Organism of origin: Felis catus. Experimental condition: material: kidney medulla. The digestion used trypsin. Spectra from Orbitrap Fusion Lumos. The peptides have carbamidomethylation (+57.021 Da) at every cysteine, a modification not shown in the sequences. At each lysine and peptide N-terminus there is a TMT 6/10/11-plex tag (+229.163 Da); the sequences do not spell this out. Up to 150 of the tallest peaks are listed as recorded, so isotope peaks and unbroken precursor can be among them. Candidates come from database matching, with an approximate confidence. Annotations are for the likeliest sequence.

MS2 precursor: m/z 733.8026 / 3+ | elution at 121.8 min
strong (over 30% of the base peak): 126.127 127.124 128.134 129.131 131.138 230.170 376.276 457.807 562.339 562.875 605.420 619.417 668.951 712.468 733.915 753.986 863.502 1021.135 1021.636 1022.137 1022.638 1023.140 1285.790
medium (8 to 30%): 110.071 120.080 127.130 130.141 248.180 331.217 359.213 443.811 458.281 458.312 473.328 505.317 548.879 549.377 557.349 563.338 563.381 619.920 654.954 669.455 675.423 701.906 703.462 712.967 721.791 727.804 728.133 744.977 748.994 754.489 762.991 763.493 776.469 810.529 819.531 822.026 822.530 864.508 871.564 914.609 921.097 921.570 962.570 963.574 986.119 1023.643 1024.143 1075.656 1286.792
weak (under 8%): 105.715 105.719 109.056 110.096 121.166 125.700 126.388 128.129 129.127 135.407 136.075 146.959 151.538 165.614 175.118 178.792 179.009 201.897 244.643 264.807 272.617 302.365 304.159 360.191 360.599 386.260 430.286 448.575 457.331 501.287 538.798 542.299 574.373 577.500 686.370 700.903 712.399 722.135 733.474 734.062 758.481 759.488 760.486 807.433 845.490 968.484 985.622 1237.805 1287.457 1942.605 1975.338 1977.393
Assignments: y1+ +K (376.276) | y2+ +E (505.317) | y3+ +G (562.339) | y4+ +L (675.423) | y5+ +T (776.469) | y6+ +S (863.502) | y7+ +V (962.570) | y8+ +L (1075.656) | y10+ +PL (1285.790) | y11++ +K (822.026) | y12++ +V (871.564) | y13++ +V (921.097) | b1+ +E (359.213) | b2+ +V (458.281) | b3+ +V (557.349) | b4+ +K (914.609) | b4++ (457.807) | b6++ +PL (562.875) | b7++ +L (619.417) | b8++ +V (668.951) | b9++ +S (712.468) | b10++ +T (762.991) | b11++ +L (819.531) | y6-H2O+ (845.490) | b9-H2O++ (703.462) | b10-H2O++ (753.986) | b11-H2O++ (810.529) | a1+ (331.217) | a2+ (430.286) | prec-H2O+++ (727.804) | internal VK (457.331) | tag ion (230.170) | tag reporter (126.127) | tag reporter (127.124) | tag reporter (127.130) | tag reporter (128.129) | tag reporter (128.134) | tag reporter (129.127) | tag reporter (129.131) | tag reporter (130.141) | tag reporter (131.138) | b4++ isotope (458.312) | y3+ isotope (563.338) | b6++ isotope (563.381) | b7++ isotope (619.920) | b8++ isotope (669.455) | b9++ isotope (712.967) | prec-H2O+++ isotope (728.133) | b10-H2O++ isotope (754.489) | b10++ isotope (763.493) | y11++ isotope (822.530) | y6+ isotope (864.508) | y7+ isotope (963.574) | y10+ isotope (1286.792)
Peptide: EVVKPLLVSTLGEK (near certain, 99%)
PTMs: only the fixed ones
Calculated mass: 2198.3858 Da
Error: +0.1 ppm
Explained intensity: 66%
Bond coverage: 12 of 13
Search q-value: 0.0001
Source protein: Methyl-CpG-binding protein 2 (MECP2, A0ABI7VSL7)
Residues: 330-343
Species: Felis catus
Neutral mass: 2198.386 Da